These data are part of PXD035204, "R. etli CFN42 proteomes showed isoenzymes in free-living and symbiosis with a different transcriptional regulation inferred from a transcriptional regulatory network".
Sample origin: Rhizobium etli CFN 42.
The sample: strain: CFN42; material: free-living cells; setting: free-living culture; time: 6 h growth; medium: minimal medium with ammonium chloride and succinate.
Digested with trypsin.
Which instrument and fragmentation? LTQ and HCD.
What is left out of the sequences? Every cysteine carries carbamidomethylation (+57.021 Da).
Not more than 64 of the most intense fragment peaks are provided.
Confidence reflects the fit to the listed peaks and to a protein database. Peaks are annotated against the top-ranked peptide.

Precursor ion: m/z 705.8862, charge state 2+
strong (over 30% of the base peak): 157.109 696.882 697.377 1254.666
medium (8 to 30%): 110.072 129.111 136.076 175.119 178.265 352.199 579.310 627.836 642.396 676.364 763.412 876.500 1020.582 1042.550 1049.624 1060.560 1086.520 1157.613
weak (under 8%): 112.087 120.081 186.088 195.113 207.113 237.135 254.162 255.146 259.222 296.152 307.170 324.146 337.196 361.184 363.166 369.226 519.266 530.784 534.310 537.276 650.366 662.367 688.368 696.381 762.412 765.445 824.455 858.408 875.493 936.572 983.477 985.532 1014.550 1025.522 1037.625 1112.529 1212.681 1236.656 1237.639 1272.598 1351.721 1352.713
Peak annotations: imm(R-NH3) (112.087), imm(F) (120.081), imm(Y) (136.076), y1-H2O+ (157.109), y1+ (175.119), internal PP (195.113), b2-NH3+ (237.135), b2+ (254.162), y2-NH3+ (255.146), y3-NH3+ (352.199), y3+ (369.226), y10++ (530.784), y11++ (579.310), y12++ (627.836), parent-H2O++ (696.882), parent-NH3++ (697.377), b7+ (765.445), b9+ (985.532), a10+ (1014.550), b10-NH3+ (1025.522), b10+ (1042.550), y10+ (1060.560), y11+ (1157.613), b12+ (1236.656), y12-NH3+ (1237.639), y12+ (1254.666)
Candidates, best first:
1. RPPPVAFYGGPPR	99%
Chemical formula: C67H99N19O15
Calculated monoisotopic mass: 1409.7568 Da
Precursor mass error: +0.7 ppm
Intensity explained: 63%
Cleavages seen: 7 of 12
Protein match: Hypothetical conserved protein (RHE_CH02686, Q2K6S9)
Position in protein: 59-71
Species: Rhizobium etli
Precursor neutral mass: 1409.758 Da
Stretches of unproven order: P4-F7, Y8-G9